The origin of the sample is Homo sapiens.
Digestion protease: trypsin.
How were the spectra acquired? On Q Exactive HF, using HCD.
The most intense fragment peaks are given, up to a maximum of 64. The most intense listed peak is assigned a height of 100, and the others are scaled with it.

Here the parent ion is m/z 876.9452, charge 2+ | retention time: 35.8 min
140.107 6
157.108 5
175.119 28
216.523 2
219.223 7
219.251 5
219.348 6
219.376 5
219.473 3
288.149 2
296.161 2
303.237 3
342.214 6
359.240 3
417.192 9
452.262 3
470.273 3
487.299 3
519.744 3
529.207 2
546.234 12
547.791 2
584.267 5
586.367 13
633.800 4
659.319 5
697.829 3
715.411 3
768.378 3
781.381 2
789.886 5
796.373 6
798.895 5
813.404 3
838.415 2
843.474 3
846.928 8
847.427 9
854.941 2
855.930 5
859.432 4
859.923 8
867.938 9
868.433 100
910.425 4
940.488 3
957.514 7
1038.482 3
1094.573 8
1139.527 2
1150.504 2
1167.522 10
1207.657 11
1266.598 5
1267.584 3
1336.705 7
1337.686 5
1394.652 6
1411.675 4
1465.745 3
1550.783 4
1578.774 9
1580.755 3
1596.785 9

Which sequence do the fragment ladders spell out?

Given a precursor m/z of 876.9452 and a charge of 2+, the neutral mass equals 1751.876 Da.

Here is the y series, read from the C-terminus and starting from water plus a proton (19.018):
y1 175.119: +156.101 = R
y(n) 359.240: +184.121 = a gap that could be A + L/I
y(n) 487.299: +128.059 = Q
y(n) 586.367: +99.068 = V
y(n) 715.411: +129.044 = E
y(n) 843.474: +128.063 = Q
y(n) 957.514: +114.040 = N
y(n) 1094.573: +137.059 = H
y(n) 1207.657: +113.084 = L/I
y(n) 1336.705: +129.048 = E
y(n) 1465.745: +129.040 = E
y(n) 1596.785: +131.040 = M
Remaining mass between the last y ion and MH+: 156.10 = R

The b-ion series, read from the N-terminus, with a start of 1.007 (one proton):
b2 288.149: +287.142 = a gap that could be M + R, or T + W
b3 417.192: +129.043 = E
b4 546.234: +129.042 = E
b5 659.319: +113.085 = L/I
b6 796.373: +137.054 = H
b7 910.425: +114.052 = N
b8 1038.482: +128.057 = Q
b9 1167.522: +129.040 = E
b10 1266.598: +99.076 = V
b11 1394.652: +128.054 = Q
b(n) 1578.774: +184.122 = a gap that could be A + L/I
Step from the final b ion to the whole peptide (MH+ - H2O): 156.10 = R

Result: RMEELHNQEVQ<184.122>R, incomplete where a mass is shown. I and L are not distinguished.

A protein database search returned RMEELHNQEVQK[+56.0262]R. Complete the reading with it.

K[+56.0262] accounts for the 184.122 gap (calc. 184.121).
The whole peptide comes to 1751.874 Da, against 1751.876 measured.

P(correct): 90%
Annotated peaks: 868.433 prec-NH3^2, 175.119 y(1), 586.367 y(4), 546.234 b(4), 1207.657 y(9), 1167.522 b(9), 1596.785 y(12), 867.938 prec-H2O^2, 1578.774 b(12), 417.192 b(3), 1094.573 y(8), 957.514 y(7), 1336.705 y(10), 1394.652 b(11), 796.373 b(6), 342.214 y(2)-NH3, 789.886 b(12)^2, 659.319 b(5), 584.267 b(9)^2, 1266.598 b(10), 157.108 y(1)-H2O, 798.895 y(12)^2, 1550.783 a(12), 910.425 b(7), 633.800 b(10)^2, 843.474 y(6), 470.273 y(3)-NH3, 487.299 y(3), 1465.745 y(11), 697.829 b(11)^2, 940.488 y(7)-NH3, 359.240 y(2), 1038.482 b(8), 715.411 y(5), 519.744 b(8)^2, 288.149 b(2), 529.207 b(4)-NH3, 1139.527 a(9), 1150.504 b(9)-NH3, 781.381 b(12)-NH3^2, 547.791 y(8)^2